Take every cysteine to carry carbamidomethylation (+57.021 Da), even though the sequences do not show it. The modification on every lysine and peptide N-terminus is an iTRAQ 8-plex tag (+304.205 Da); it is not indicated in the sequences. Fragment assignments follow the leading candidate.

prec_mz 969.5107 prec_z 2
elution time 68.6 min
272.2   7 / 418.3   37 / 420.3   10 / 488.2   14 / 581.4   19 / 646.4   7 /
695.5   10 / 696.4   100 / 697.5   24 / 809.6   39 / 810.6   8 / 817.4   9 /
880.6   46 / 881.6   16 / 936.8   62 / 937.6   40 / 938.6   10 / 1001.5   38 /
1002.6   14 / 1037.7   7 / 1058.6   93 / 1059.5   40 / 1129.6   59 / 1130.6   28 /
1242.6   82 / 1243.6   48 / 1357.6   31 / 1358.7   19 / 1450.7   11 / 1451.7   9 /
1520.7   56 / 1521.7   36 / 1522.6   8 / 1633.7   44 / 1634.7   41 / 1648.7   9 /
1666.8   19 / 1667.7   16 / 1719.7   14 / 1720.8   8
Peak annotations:
ion	m/z
y2	272.2
y4	488.2
y7	817.4
y9	1001.5
y10	1058.6
y11	1129.6
y12	1242.6
y13	1357.6
y14	1520.7
b1	418.3
b2	581.4
b3	696.4
b4	809.6
b5	880.6
b11	1450.7
b13	1666.8
b3+i	697.5
b4+i	810.6
b5+i	881.6
y9+i	1002.6
y10+i	1059.5
y11+i	1130.6
y12+i	1243.6
y13+i	1358.7
b11+i	1451.7
y14+i	1521.7
b13+i	1667.7
Sequence: LYDLAGPSSLESEPR
Estimated probability: 99%
Runners-up: none
Modified residues: only the fixed ones | Elemental formula: C78[13C]7H136N21[15N]O29 | Precursor error: +1.0 ppm | Bond coverage: 9 of 14 | Observed mass: 1937.007 Da | Residues whose order the peaks leave open: P7-S8, S9-E11, S12-E13, P14-R15

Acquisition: Organism of origin: Rattus rattus. Conditions of this sample: material: INS-1E insulinoma cells; strain: INS-1E. Enzymatic digestion was performed using trypsin. Mass spectrometer LTQ Orbitrap Velos, fragmentation CID. Low-resolution MS/MS; allow 0.5 m/z on fragment masses.